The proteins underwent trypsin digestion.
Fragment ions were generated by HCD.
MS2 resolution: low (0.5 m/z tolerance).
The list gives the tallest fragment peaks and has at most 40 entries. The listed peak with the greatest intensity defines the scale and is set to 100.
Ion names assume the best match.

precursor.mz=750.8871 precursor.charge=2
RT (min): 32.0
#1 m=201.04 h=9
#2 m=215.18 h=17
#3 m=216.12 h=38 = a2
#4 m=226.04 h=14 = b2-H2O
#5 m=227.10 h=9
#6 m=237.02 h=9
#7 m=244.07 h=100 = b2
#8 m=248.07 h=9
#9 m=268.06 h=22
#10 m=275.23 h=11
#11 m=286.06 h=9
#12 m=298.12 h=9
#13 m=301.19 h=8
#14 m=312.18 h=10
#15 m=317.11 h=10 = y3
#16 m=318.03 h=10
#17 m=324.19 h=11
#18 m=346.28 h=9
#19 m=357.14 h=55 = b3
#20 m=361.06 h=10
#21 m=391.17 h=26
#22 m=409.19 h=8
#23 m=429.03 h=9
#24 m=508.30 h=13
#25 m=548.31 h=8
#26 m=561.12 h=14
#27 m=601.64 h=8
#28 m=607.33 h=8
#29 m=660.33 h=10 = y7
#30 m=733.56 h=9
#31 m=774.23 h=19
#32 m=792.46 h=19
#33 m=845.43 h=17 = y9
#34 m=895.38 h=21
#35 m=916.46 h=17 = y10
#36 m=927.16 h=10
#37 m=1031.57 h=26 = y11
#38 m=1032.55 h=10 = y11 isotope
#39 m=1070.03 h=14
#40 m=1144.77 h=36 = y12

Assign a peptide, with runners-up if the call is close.
NEILDAANNTGAAVK (very strong, 99%)

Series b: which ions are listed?
b2 and b3.

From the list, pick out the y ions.
y3, y7, y9, y10, y11 and y12.